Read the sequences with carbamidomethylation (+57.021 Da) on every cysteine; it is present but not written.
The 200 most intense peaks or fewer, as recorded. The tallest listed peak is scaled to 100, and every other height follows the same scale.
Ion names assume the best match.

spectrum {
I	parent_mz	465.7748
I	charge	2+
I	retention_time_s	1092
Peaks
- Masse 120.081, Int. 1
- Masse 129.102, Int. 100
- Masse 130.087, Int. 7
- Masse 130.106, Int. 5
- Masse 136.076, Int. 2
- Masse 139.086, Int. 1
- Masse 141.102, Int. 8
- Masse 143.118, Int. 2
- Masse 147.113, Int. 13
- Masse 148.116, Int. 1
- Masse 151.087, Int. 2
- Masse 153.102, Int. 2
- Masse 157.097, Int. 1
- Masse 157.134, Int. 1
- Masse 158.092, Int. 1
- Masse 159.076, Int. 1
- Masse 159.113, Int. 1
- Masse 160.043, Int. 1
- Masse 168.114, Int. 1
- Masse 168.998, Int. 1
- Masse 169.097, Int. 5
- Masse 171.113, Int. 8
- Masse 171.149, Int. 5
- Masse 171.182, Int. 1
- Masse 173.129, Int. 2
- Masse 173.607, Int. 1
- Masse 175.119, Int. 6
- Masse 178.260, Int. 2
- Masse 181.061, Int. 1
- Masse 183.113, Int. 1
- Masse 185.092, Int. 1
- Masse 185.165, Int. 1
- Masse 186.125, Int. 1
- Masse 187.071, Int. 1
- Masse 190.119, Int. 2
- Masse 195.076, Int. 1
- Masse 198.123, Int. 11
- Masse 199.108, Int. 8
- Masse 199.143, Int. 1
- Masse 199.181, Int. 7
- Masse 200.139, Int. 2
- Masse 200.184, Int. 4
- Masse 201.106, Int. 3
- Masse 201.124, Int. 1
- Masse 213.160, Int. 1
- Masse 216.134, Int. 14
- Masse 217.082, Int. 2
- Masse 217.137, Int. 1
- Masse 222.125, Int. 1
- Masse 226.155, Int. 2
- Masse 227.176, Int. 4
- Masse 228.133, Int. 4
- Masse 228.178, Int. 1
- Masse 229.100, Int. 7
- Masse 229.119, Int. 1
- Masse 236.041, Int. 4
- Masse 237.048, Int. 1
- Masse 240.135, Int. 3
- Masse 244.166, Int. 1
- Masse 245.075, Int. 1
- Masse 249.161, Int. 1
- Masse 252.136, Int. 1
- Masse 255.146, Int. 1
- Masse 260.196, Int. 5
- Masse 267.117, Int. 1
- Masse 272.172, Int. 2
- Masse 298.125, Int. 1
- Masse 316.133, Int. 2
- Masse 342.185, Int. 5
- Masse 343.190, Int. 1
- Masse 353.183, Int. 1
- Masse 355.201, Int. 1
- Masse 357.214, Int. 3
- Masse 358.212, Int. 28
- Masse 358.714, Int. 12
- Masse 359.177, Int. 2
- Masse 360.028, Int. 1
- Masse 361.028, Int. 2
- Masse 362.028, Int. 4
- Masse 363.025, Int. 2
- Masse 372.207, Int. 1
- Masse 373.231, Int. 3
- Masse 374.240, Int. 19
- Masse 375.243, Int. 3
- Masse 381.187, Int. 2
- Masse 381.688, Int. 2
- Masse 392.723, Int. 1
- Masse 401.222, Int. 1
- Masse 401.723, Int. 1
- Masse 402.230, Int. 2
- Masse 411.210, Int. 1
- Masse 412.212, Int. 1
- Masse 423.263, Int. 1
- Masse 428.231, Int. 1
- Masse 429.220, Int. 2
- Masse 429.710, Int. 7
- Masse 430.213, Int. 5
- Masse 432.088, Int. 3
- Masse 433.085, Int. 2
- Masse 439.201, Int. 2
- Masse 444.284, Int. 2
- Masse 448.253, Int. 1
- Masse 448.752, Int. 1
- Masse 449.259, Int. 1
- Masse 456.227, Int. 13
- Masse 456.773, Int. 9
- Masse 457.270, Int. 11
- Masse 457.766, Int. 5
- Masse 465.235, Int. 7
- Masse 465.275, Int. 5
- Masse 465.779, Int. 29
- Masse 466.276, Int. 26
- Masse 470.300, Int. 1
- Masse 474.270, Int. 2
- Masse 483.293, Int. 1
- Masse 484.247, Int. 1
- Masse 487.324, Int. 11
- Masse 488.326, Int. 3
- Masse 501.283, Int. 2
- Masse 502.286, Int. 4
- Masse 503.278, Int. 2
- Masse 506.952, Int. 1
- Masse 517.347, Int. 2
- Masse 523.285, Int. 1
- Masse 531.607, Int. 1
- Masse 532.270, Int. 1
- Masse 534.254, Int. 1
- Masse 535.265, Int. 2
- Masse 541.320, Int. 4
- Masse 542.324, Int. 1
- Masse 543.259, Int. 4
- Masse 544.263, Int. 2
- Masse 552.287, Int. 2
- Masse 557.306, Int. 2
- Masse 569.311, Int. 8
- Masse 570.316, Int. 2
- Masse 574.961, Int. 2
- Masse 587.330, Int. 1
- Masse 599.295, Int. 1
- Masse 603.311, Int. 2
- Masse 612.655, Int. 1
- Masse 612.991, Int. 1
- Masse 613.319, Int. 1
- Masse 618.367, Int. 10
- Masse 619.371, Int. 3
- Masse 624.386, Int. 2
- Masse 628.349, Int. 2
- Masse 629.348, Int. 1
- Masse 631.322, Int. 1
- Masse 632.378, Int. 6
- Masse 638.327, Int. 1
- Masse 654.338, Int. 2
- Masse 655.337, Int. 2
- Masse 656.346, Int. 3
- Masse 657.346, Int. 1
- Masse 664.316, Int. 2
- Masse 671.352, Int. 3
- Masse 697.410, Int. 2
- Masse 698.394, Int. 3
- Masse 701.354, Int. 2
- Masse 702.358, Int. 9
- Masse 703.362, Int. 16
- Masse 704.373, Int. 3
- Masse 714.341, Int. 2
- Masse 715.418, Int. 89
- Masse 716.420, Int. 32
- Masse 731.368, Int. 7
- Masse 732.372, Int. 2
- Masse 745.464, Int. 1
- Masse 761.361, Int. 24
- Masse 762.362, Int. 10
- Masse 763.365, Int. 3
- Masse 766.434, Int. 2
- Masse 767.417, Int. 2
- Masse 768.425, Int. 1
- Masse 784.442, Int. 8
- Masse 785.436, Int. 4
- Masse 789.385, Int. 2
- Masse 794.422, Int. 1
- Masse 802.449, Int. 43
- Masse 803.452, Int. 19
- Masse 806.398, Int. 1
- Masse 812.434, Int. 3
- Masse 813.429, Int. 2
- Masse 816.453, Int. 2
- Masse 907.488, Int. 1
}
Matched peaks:
147.113: y1 +K
260.196: y2 +L
374.240: y3 +N
487.324: y4 +I
244.166: y4(2+)
618.367: y5 +M
715.418: y6 +P
358.212: y6(2+)
802.449: y7 +S
216.134: b2 +KS
557.306: b5 +PMI
671.352: b6 +N
784.442: b7 +L
392.723: b7(2+)
129.102: y1-H2O
130.087: y1-NH3
357.214: y3-NH3
470.300: y4-NH3
698.394: y6-NH3
198.123: b2-H2O
199.108: b2-NH3
766.434: b7-H2O
767.417: b7-NH3
456.773: precursor-H2O(2+)
465.779: precursor(2+)
157.097: int SP-CO
185.092: int SP
200.139: int IN-CO
201.106: int PM-CO
228.133: int IN
229.100: int PM
316.133: int SPM
342.185: int PMI
359.177: int MIN
456.227: int PMIN
569.311: int PMINL
130.106: y1-H2O 13C
148.116: y1 13C
217.137: b2 13C
343.190: int PMI 13C
358.714: y6(2+) 13C
375.243: y3 13C
466.276: precursor(2+) 13C
488.326: y4 13C
570.316: int PMINL 13C
619.371: y5 13C
716.420: y6 13C
768.425: b7-NH3 13C
803.452: y7 13C
Plausible peptides:
* KSPMINLK (0.99)
Chemical formula: C41H75N11O11S
Calculated monoisotopic mass: 929.5368 Da
Precursor mass error: -1.9 ppm
Explained intensity: 62%
Bonds covered: 7 of 7
Observed mass: 929.535 Da
Order not fixed by the main ion series: none

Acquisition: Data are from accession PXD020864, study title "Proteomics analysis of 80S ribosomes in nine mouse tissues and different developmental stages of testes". The sample originates from Mus musculus. Sample conditions: material: kidney; time: adult; extract: 80S ribosome (monosome) proteins. The digest was prepared with trypsin. MS2 spectra: HCD, acquired on Orbitrap Fusion Lumos.